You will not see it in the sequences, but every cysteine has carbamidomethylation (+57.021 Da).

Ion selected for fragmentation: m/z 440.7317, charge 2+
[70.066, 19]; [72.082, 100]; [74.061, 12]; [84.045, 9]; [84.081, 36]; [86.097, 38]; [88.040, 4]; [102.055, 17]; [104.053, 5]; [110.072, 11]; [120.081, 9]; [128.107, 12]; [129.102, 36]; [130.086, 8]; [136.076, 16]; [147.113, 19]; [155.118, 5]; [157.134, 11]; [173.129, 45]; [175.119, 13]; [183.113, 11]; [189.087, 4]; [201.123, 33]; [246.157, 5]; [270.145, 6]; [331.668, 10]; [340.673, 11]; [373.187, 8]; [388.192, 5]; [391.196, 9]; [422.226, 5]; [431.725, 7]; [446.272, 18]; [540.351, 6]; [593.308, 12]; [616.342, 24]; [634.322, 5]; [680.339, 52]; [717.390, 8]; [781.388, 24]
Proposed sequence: VTSM(+15.99)SLAR, 0.99
PTMs: oxidation on M4
Elemental formula: C35H65N11O13S
Calculated mass: 879.4484 Da
Precursor mass error: +0.5 ppm
Matched intensity: 65%
Bond coverage: 6 of 7
From protein: Putative phospholipase B-like 2 (PLBD2, Q8NHP8)
Protein's organism: Homo sapiens
Observed mass: 879.449 Da
Order taken from the database: S5-L6
Fragment assignments: 175.119 = y1, 246.157 = y2, 446.272 = y4, 593.308 = y5, 680.339 = y6, 340.673 = y6²⁺, 781.388 = y7, 391.196 = y7²⁺, 201.123 = b2, 616.342 = y6-CH4SO, 331.668 = y6-H2O²⁺, 717.390 = y7-CH4SO, 183.113 = b2-H2O, 270.145 = b3-H2O, 173.129 = a2, 431.725 = precursor-H2O²⁺, 189.087 = TS internal, 72.082 = immonium V, 74.061 = immonium T, 86.097 = immonium L/I, 104.053 = immonium M

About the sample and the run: Sample source (organism): Homo sapiens. The sample: material: glioblastoma cell line cells. Fragmentation by HCD.